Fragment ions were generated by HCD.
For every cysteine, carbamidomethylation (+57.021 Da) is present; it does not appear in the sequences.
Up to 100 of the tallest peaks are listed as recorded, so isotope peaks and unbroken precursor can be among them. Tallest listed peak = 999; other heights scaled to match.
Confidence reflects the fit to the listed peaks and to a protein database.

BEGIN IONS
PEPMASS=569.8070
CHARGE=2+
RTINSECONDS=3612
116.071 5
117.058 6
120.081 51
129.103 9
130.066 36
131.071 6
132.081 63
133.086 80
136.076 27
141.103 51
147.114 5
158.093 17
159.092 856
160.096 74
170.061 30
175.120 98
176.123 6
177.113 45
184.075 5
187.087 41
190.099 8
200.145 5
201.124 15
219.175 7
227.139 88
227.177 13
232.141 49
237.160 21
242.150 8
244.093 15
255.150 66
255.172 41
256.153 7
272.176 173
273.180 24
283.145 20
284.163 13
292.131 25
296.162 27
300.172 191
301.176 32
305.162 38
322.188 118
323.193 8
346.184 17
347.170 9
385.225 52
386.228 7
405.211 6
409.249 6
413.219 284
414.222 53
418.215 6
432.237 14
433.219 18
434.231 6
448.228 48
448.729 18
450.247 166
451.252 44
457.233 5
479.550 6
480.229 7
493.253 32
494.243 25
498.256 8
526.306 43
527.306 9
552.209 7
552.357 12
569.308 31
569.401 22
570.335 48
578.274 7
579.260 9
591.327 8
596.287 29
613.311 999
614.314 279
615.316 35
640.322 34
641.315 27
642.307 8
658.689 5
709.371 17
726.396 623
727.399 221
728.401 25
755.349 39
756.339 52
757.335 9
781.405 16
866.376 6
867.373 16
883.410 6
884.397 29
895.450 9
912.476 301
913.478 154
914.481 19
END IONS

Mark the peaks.
175.120 y1
322.188 y2
450.247 y3
613.311 y4
726.396 y5
912.476 y6
227.139 b2
413.219 b3
526.306 b4
158.093 y1-NH3
305.162 y2-NH3
432.237 y3-H2O
433.219 y3-NH3
596.287 y4-NH3
709.371 y5-NH3
895.450 y6-NH3
448.228 y6-NH3 2+
385.225 a3
272.176 internal IW-CO
292.131 internal YQ
300.172 internal IW
405.211 internal LYQ
120.081 F immonium
136.076 Y immonium
159.092 W immonium
160.096 W immonium M+1
176.123 y1 M+1
273.180 internal IW-CO M+1
301.176 internal IW M+1
323.193 y2 M+1
386.228 a3 M+1
414.222 b3 M+1
448.729 y6-NH3 2+ M+1
451.252 y3 M+1
527.306 b4 M+1
614.314 y4 M+1
615.316 y4 M+2
727.399 y5 M+1
728.401 y5 M+2
913.478 y6 M+1
914.481 y6 M+2

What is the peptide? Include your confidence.
#1 (ac)-AIWLYQFR, probability 99%

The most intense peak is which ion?
mz=613.311; ion=y4; description=the last 4 residues (YQFR), charge 1+